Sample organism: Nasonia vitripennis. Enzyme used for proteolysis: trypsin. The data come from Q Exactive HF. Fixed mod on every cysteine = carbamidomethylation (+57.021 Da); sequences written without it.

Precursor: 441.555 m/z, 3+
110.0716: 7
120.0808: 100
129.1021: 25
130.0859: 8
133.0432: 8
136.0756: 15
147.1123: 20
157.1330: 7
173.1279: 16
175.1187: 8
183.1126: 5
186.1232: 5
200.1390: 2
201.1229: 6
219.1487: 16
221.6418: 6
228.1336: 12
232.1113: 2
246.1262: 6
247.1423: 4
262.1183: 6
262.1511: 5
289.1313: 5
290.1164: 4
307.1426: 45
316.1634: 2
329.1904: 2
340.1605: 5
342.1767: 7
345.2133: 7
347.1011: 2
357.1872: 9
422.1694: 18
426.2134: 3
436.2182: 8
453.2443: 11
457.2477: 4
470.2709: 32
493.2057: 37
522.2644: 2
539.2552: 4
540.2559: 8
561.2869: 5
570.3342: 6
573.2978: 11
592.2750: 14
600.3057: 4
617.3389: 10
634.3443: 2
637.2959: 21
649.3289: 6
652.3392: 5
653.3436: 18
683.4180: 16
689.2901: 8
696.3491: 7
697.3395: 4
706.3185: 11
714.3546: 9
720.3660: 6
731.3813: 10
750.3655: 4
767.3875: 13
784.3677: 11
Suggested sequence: KNNIFNVADCK
Posterior probability: 99%
Lower-ranked matches: none found
Modified residues: only the fixed ones | Molecular formula: C56H91N17O18S | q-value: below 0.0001 | Protein match: Eukaryotic translation initiation factor 3 subunit B (A0A7M7GFP2) | Observed mass: 1321.643 Da
Assignments: {"120.08": "Imm-F", "129.10": "y1-H2O", "130.09": "y1-NH3", "133.04": "Imm-C(cam)", "147.11": "y1", "200.14": "int(NI-CO)", "228.13": "int(NI)", "262.12": "int(FN)", "289.13": "y2-H2O", "290.12": "y2-NH3", "307.14": "y2", "329.19": "a3", "340.16": "b3-NH3", "342.18": "int(NNI)", "347.10": "int(ADC)", "357.19": "b3", "422.17": "y3", "453.24": "b4-NH3", "470.27": "b4", "493.21": "y4", "592.28": "y5", "617.34": "b5", "689.29": "y6-NH3", "706.32": "y6", "714.35": "b6-NH3", "731.38": "b6"}